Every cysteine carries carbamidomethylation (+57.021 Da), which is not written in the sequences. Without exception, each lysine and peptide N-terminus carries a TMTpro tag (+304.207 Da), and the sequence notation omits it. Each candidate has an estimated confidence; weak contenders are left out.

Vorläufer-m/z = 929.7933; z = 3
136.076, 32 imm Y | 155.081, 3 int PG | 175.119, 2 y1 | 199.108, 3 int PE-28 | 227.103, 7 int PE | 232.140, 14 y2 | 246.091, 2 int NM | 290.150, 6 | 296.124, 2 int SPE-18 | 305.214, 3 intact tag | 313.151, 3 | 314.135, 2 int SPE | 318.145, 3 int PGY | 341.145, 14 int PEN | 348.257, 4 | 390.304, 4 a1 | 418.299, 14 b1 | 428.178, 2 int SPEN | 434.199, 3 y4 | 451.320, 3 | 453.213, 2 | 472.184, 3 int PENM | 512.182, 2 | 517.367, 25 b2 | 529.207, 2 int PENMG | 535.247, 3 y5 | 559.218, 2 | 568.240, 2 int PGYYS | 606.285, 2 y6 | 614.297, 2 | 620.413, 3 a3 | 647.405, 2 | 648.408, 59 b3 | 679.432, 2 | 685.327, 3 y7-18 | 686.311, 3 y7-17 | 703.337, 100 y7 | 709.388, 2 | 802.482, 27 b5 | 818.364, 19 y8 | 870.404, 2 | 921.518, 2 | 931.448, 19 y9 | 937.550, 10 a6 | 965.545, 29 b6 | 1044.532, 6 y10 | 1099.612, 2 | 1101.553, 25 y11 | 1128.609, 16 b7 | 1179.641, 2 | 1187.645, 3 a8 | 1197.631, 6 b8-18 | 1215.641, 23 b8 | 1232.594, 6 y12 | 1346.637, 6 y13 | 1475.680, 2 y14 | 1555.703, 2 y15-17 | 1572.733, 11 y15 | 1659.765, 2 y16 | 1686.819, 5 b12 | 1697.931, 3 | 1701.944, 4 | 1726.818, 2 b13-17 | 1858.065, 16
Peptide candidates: {"IVMPGYYSPENMGLLDPATSDGR": 0.99}
Elemental formula: C116[13C]7H192N28[15N]2O39S2
Calculated monoisotopic mass: 2786.3580 Da
Precursor error: +0.0 ppm
Backbone bonds with an ion: 20 of 22
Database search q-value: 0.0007
From protein: Glycerol-3-phosphate dehydrogenase, mitochondrial (Gpd2, P35571)
Taxon: Rattus norvegicus
Measured neutral mass: 2786.358 Da
Cleavage: one end was not made by the enzyme
Order taken from the database: P4-G5, S20-D21

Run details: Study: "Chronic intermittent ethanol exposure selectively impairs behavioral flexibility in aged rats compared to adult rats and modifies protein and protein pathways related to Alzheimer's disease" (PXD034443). The sample under study is from Rattus norvegicus. Experimental condition: material: hippocampus; time: aged (70 weeks old at start); tmt mix: ethanol gavage and water gavage rats; fraction: 6. Digestion of the proteins employed trypsin. Instrument of acquisition: Q Exactive HF.